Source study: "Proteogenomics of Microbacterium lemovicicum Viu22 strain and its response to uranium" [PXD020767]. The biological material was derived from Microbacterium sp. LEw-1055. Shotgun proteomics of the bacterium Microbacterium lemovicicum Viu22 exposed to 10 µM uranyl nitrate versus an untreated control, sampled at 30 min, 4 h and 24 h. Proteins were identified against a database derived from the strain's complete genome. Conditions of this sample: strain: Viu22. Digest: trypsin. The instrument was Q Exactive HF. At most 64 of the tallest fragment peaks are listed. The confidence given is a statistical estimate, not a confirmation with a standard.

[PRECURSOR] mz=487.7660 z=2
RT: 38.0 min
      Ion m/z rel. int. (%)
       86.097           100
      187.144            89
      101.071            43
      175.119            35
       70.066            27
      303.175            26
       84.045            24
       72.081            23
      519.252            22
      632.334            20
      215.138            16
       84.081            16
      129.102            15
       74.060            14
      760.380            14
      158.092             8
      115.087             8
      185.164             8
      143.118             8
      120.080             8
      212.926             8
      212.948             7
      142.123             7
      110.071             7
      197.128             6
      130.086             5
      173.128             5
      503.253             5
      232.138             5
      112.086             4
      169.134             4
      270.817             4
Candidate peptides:
1. TLQLTDAGR	99%
Chemical formula: C40H71N13O15; Theoretical neutral mass: 973.5193 Da; Mass error: -1.9 ppm; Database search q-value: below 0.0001; Order taken from the database: T1-L2, T5-D6
Assignments:
mz,ion
86.097,Imm-L/I
187.144,a2
101.071,Imm-Q
175.119,y1
303.175,y3
84.045,Imm-Q-17
519.252,y5
632.334,y6
215.138,b2
74.060,a1
760.380,y7
158.092,y1-17
197.128,b2-18
232.138,y2
112.086,Imm-R-17